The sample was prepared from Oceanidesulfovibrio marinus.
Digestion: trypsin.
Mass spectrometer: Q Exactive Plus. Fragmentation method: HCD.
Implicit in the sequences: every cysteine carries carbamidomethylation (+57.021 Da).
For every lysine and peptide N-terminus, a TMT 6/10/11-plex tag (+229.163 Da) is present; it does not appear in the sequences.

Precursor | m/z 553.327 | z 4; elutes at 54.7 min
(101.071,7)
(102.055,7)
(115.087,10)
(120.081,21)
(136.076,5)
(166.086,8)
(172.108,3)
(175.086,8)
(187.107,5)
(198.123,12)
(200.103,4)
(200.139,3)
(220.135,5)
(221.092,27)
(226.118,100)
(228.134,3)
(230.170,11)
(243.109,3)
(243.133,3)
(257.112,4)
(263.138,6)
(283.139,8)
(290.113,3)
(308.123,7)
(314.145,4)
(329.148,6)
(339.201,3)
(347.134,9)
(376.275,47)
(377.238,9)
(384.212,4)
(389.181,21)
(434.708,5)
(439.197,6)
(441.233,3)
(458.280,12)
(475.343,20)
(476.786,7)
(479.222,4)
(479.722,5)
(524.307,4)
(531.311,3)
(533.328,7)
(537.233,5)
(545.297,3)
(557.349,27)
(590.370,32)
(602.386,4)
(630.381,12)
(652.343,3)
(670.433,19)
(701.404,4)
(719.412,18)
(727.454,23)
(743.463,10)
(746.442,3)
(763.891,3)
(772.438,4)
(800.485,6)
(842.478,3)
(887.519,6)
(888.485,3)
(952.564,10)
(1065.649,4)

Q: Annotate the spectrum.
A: 101.071 [immonium Q], 102.055 [immonium E], 230.170 [intact tag], 283.139 [internal GPQ], 314.145 [internal AQN], 339.201 [internal PQI], 376.275 [y1], 458.280 [b2], 475.343 [y2], 557.349 [b3], 590.370 [y3], 652.343 [internal PQIAQN], 670.433 [b4], 701.404 [y4-H2O], 719.412 [y4], 727.454 [b5], 952.564 [b7], 1065.649 [b8]

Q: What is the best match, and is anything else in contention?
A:
#1 LDVLGPQIAQNLEDVK (99%)

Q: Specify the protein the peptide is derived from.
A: Methyl-accepting chemotaxis protein (E8L03_18995, A0ABX6NKY2), residues 255 to 270 (not unique: other genes encoding it, 1).